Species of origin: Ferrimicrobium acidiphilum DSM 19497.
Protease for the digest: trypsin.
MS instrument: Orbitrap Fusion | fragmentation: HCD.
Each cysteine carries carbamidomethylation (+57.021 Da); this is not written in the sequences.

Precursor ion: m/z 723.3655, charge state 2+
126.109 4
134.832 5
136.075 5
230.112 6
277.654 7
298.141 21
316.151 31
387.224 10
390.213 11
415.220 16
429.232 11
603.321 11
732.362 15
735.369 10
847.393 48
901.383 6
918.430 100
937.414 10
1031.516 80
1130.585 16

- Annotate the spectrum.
  390.213 [y4], 603.321 [y6], 732.362 [y7], 847.393 [y8], 918.430 [y9], 1031.516 [y10], 1130.585 [y11], 316.151 [b3], 415.220 [b4], 298.141 [b3-H2O], 387.224 [a4]

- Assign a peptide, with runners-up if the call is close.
  VSEVLADENVGTGR - high

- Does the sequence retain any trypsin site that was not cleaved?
  No site was missed.

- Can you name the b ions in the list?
  b3 and b4.

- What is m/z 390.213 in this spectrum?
  m/z 390.213, ion y4, the last 4 residues (GTGR), charge 1+.

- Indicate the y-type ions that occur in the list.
  y4, y6, y7, y8, y9, y10 and y11.